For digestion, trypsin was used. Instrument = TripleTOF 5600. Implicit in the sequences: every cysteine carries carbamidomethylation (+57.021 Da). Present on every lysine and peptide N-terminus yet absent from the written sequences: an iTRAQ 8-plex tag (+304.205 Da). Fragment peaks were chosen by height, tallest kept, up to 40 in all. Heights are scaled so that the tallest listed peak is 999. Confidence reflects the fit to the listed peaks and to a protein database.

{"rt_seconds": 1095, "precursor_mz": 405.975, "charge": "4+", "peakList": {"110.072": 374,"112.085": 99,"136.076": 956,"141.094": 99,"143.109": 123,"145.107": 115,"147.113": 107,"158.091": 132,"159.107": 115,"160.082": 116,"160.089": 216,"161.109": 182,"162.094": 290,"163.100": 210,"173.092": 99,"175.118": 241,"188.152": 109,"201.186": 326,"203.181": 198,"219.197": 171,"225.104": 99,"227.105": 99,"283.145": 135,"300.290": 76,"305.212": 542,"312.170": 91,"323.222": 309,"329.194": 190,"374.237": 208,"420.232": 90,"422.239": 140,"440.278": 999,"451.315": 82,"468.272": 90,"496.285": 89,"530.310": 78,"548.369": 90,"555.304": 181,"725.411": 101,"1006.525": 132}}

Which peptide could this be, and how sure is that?
  YFYTAVSRPGR	99%

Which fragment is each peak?
112.085	immonium R-NH3
136.076	immonium Y
158.091	y1-NH3
173.092	internal-TA
175.118	y1
305.212	intact tag
312.170	y3-NH3
329.194	y3
422.239	y8 2+
440.278	a1
468.272	b1
555.304	y5-NH3
725.411	y7-NH3
1006.525	y9

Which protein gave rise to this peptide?
MHC class I antigen (FLA-L, A0A516V1D9), residues 31 to 41 (not unique: other genes encoding it, 1).

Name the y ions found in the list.
y1, y3, y8 and y9.

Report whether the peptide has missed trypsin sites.
Zero.